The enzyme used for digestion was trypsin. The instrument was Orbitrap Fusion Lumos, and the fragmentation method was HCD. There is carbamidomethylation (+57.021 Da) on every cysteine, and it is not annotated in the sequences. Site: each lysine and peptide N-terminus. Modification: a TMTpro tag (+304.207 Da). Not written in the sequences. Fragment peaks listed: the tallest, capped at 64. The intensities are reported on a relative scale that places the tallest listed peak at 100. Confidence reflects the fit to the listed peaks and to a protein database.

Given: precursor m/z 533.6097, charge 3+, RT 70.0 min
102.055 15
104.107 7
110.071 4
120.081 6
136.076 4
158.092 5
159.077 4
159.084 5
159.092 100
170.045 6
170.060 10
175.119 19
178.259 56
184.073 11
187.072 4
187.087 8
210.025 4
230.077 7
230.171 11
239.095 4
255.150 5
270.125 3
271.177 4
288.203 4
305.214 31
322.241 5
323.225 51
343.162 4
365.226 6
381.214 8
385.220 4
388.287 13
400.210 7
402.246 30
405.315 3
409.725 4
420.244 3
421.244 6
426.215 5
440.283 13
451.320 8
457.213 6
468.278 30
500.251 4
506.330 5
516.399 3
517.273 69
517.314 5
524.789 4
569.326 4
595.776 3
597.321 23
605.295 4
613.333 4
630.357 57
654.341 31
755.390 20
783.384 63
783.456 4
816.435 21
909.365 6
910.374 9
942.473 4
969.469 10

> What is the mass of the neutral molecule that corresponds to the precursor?
The value is 1597.807 Da, the product of (m/z − 1.00728) and 3.

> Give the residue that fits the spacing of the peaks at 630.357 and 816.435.
It works out to 186.078, which fits tryptophan (W) (residue mass 186.079).

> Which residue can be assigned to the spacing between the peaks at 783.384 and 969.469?
It works out to 186.085, which fits tryptophan (W) (residue mass 186.079).

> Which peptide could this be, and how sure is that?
{"YEGEWLDNLR": "99%"}

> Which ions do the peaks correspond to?
102.06	imm(E)
136.08	imm(Y)
158.09	y1-NH3
159.08	EG-CO internal
159.09	imm(W)
175.12	y1
187.07	EG internal
230.08	DN internal
271.18	y2-NH3
288.20	y2
305.21	whole tag
343.16	LDN internal
385.22	y3-NH3
400.21	y6-NH3^2
402.25	y3
440.28	a1
468.28	b1
500.25	y4-NH3
517.27	y4
569.33	a2
597.32	b2
613.33	y5-NH3
630.36	y5
654.34	b3
755.39	a4
783.38	b4
816.44	y6
969.47	b5